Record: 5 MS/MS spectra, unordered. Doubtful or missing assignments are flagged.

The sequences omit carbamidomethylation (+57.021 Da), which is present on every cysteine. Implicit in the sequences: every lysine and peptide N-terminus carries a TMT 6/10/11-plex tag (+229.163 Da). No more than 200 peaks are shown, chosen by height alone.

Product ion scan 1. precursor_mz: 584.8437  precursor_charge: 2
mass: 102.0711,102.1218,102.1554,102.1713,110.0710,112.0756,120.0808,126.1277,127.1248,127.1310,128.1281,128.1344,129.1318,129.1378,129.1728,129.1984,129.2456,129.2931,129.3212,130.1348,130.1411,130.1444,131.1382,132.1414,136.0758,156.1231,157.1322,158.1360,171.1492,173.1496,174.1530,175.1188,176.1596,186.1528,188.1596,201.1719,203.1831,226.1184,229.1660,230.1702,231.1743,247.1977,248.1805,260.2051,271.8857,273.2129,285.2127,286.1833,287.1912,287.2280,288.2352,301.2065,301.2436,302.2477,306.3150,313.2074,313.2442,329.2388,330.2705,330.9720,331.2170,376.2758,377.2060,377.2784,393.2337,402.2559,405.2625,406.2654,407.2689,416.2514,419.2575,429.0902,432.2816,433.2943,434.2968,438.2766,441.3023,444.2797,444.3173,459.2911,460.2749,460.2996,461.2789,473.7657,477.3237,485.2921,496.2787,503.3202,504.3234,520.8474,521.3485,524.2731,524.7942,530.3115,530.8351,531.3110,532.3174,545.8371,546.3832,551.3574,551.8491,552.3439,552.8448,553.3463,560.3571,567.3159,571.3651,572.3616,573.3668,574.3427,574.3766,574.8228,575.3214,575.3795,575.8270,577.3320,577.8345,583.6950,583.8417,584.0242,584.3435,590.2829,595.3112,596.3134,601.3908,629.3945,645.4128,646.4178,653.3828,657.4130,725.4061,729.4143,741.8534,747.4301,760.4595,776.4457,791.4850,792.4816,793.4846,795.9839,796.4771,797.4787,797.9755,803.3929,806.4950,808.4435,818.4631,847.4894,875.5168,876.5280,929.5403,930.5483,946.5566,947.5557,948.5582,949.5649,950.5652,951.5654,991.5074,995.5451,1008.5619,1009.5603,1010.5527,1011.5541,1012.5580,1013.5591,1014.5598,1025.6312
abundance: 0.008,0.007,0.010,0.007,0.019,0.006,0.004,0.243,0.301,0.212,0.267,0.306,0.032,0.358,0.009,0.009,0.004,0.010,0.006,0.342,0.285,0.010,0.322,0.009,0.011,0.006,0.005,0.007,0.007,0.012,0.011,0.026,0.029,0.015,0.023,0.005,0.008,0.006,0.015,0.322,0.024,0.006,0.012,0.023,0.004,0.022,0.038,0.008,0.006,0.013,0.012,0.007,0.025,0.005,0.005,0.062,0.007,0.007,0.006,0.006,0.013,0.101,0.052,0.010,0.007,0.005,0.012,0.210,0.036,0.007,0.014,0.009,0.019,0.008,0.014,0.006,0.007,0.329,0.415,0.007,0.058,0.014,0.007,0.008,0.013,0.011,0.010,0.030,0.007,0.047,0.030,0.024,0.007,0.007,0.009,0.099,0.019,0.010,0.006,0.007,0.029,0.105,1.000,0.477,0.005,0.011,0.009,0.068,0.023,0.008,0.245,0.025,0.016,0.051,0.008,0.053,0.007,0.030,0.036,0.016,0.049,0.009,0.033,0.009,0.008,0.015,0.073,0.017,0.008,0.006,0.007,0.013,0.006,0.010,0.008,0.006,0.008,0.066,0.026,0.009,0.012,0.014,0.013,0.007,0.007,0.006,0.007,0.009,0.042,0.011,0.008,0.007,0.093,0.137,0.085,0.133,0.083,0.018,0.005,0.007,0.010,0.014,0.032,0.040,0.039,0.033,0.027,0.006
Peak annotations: 175.1188 [y1] | 331.2170 [y2] | 629.3945 [y5] | 776.4457 [y6] | 393.2337 [b1] | 653.3828 [b3] | 313.2074 [y2-H2O] | 120.0808 [imm F] | 136.0758 [imm Y] | 230.1702 [whole tag] | 126.1277 [tag reporter] | 127.1248 [tag reporter] | 127.1310 [tag reporter] | 128.1281 [tag reporter] | 128.1344 [tag reporter] | 129.1318 [tag reporter] | 129.1378 [tag reporter] | 130.1348 [tag reporter] | 130.1411 [tag reporter] | 130.1444 [tag reporter] | 131.1382 [tag reporter] | 132.1414 [tag reporter M+1] | 231.1743 [whole tag M+1]
Leading candidate: YFLGQRR, very low, 35%
Neutral mass: 1167.673 Da

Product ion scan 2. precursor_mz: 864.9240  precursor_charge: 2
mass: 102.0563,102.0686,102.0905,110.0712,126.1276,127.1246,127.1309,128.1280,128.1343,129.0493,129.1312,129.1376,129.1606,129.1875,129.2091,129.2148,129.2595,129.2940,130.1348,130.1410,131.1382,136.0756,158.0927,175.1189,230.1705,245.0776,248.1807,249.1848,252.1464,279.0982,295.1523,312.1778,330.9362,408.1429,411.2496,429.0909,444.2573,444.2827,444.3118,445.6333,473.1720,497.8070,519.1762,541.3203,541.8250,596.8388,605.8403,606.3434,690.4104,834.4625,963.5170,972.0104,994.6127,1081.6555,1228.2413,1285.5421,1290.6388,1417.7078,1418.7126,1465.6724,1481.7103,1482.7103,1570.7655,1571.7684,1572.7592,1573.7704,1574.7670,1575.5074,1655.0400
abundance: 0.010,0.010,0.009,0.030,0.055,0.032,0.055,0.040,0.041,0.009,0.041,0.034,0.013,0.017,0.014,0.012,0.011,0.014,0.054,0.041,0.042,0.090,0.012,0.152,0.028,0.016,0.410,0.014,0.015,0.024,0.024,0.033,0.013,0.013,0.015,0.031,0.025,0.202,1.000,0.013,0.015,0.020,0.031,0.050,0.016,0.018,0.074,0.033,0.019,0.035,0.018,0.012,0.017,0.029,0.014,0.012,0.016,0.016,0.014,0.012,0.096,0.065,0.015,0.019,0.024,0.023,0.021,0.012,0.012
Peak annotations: nothing assigned
Leading candidate: not identified
Neutral mass: 1727.833 Da

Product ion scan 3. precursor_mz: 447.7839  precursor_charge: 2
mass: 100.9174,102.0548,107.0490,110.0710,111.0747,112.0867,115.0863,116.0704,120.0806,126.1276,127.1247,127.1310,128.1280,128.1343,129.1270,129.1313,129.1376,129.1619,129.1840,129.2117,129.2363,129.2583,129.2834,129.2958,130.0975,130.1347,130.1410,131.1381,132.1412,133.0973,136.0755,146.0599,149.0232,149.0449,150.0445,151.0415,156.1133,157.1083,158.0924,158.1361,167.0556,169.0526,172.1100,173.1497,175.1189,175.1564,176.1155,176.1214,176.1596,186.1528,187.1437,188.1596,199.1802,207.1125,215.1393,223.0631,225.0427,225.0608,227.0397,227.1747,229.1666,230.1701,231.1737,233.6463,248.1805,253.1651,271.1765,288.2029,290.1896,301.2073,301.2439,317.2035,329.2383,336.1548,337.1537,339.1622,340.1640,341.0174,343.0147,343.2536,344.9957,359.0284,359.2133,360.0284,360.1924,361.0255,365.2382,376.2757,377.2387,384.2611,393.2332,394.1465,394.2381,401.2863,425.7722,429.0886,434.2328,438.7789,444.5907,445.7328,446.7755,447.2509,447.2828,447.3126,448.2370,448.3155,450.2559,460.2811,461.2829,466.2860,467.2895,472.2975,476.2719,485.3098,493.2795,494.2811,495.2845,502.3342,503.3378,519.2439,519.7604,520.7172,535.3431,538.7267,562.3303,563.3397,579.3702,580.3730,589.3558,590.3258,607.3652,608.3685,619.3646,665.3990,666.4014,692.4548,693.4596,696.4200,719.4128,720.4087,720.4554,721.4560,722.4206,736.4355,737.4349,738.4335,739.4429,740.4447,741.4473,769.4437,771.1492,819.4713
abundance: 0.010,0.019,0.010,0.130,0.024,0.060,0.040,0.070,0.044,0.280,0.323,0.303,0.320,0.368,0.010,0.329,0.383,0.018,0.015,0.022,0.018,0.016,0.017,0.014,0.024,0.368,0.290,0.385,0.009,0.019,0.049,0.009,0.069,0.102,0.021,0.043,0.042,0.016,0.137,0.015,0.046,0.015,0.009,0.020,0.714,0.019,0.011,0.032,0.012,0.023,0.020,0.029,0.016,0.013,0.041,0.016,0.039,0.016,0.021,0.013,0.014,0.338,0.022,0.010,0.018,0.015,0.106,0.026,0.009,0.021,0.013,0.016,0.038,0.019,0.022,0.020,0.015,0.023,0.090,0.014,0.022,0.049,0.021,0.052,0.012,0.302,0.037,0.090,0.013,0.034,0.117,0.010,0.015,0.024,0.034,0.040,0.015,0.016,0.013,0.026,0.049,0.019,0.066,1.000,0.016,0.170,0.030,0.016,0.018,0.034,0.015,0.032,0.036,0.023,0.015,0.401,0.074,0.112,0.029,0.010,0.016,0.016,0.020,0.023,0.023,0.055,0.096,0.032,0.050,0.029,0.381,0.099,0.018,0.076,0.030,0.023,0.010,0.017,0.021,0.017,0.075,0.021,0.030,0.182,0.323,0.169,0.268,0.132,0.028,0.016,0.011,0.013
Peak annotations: nothing assigned
Leading candidate: unassigned
Neutral mass: 893.553 Da

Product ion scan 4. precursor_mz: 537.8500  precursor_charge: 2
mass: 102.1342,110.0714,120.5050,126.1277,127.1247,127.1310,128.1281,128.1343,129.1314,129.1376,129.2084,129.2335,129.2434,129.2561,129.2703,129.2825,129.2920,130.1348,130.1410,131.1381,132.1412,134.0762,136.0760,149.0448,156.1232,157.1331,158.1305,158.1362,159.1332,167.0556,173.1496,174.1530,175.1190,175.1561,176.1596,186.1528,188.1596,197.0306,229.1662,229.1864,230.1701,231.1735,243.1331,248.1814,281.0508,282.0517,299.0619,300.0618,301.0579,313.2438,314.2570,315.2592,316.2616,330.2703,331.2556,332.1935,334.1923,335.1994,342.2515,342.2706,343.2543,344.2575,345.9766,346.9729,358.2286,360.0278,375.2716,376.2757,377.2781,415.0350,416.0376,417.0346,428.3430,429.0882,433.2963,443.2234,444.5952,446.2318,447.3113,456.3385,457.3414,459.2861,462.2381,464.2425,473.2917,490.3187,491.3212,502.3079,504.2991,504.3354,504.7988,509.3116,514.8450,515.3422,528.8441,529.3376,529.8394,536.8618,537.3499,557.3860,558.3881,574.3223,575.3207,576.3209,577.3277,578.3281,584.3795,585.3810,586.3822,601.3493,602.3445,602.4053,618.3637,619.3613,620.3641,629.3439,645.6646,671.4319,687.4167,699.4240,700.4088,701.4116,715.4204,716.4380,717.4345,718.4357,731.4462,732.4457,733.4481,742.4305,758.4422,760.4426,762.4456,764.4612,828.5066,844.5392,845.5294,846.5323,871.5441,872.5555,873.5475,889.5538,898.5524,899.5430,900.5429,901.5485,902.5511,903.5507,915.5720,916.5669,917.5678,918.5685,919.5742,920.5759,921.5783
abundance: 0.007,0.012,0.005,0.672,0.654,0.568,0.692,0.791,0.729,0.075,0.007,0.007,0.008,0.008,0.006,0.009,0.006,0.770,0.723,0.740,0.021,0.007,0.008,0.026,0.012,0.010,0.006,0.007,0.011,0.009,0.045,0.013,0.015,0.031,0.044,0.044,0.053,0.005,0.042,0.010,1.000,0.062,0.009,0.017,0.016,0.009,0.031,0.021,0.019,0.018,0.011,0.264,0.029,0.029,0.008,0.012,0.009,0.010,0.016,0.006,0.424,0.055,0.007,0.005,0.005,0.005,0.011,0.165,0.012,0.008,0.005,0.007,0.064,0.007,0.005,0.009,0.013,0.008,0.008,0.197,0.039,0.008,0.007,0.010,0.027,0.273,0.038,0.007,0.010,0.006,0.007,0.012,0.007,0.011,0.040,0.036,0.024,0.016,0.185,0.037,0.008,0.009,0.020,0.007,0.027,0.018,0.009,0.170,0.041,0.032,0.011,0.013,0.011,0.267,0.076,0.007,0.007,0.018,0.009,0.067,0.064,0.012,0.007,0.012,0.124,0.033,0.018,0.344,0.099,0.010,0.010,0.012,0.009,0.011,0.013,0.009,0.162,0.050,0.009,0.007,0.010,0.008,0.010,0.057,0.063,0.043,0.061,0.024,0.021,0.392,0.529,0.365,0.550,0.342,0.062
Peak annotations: nothing assigned
Leading candidate: not identified
Neutral mass: 1073.685 Da

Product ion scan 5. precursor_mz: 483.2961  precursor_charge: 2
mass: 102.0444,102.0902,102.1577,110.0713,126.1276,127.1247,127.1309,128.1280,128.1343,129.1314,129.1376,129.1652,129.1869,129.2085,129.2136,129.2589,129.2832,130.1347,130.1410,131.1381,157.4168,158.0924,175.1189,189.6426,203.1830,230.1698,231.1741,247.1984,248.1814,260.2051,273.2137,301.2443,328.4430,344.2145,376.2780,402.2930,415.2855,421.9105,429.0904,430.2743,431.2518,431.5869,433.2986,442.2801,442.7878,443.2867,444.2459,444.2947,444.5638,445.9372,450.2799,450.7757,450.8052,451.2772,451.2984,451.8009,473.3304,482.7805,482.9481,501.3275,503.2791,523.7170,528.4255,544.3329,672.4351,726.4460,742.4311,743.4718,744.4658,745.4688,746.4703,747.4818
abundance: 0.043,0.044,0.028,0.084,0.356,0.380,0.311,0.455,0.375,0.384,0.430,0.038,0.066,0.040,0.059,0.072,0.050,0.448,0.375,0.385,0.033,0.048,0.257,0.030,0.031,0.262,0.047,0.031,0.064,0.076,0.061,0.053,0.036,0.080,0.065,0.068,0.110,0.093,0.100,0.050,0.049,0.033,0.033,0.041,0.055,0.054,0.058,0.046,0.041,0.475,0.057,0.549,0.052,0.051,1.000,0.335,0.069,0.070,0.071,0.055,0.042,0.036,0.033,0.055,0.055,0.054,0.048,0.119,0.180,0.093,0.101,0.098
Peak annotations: nothing assigned
Leading candidate: no peptide assigned
Neutral mass: 964.578 Da

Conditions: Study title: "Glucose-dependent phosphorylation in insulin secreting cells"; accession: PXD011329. The sample was taken from Rattus norvegicus. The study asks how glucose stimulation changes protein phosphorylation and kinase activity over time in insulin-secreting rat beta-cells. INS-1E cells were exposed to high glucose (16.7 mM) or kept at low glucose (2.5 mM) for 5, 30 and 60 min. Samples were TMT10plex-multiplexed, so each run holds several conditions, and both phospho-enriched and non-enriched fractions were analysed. Peptides were generated by digestion with trypsin. Spectrometer: LTQ Orbitrap Elite.